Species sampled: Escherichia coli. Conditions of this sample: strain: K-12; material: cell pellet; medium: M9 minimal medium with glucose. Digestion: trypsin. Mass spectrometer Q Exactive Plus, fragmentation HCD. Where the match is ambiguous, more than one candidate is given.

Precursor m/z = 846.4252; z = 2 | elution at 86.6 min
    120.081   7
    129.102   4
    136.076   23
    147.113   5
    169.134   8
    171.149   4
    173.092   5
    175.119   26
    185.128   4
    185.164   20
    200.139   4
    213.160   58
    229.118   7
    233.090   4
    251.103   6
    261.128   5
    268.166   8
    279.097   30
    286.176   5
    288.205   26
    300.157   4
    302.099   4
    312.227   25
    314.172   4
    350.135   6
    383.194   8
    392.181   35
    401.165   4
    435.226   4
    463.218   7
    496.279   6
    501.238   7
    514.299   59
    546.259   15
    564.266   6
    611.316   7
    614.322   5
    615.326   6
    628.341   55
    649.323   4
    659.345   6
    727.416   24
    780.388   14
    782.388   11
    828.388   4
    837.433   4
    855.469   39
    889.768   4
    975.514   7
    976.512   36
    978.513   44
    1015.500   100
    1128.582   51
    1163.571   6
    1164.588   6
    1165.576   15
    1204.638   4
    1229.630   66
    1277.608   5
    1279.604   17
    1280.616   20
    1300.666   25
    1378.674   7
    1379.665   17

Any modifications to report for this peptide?
Yes, it carries carbamidomethylation on C7.

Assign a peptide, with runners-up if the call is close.
YDLATLC(+57.02)QVNPELR
Match probability: 99%

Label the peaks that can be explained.
y1 +R (175.119), y2 +L (288.205), y4 +PE (514.299), y5 +N (628.341), y6 +V (727.416), y7 +Q (855.469), y8 +C(+57.02) (1015.500), y9 +L (1128.582), y10 +T (1229.630), y11 +A (1300.666), b2 +YD (279.097), b3 +L (392.181), b4 +A (463.218), b5 +T (564.266), y5-NH3 (611.316), b5-H2O (546.259), b6-H2O (659.345), a2 (251.103), a4 (435.226), internal AT (173.092), internal LA (185.128), internal DL (229.118), internal LAT-H2O (268.166), internal LAT (286.176), internal DLA (300.157), imm. Y (136.076)